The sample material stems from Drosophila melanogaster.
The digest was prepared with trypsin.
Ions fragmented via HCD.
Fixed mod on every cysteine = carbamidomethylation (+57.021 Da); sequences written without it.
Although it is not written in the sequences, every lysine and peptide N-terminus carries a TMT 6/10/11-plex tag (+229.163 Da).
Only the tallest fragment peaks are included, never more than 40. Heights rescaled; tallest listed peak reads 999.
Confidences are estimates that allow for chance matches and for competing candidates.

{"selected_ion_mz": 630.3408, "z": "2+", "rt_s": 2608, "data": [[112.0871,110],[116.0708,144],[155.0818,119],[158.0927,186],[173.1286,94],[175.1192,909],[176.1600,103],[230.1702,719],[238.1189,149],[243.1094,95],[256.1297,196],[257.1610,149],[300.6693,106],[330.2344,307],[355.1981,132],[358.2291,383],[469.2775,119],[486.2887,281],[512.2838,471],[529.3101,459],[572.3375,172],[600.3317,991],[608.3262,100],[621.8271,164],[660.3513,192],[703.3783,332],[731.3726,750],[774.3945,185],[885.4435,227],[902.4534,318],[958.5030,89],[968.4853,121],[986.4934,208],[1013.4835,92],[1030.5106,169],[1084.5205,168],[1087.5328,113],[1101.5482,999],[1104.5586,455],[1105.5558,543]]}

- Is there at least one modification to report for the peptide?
  No.

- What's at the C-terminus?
  Arginine (R)

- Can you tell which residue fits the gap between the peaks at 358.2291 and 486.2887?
  The gap equals 128.0596 and corresponds to glutamine (Q), which has a residue mass of 128.0586.

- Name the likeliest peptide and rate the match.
  QQNMPGTVR [99%]

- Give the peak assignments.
  112.0871 = R-NH3 immonium | 155.0818 = internal-PG | 158.0927 = y1-NH3 | 175.1192 = y1 | 230.1702 = tag ion | 238.1189 = internal-PGT-H2O | 243.1094 = internal-QN | 256.1297 = internal-PGT | 257.1610 = y2-NH3 | 330.2344 = a1 | 355.1981 = internal-PGTV | 358.2291 = b1 | 486.2887 = b2 | 512.2838 = y5-NH3 | 529.3101 = y5 | 572.3375 = a3 | 600.3317 = b3 | 621.8271 = p-NH3++ | 660.3513 = y6 | 703.3783 = a4 | 731.3726 = b4 | 774.3945 = y7 | 885.4435 = b6 | 902.4534 = y8 | 958.5030 = a7 | 968.4853 = b7-H2O | 986.4934 = b7

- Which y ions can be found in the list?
  y1, y5, y6, y7 and y8.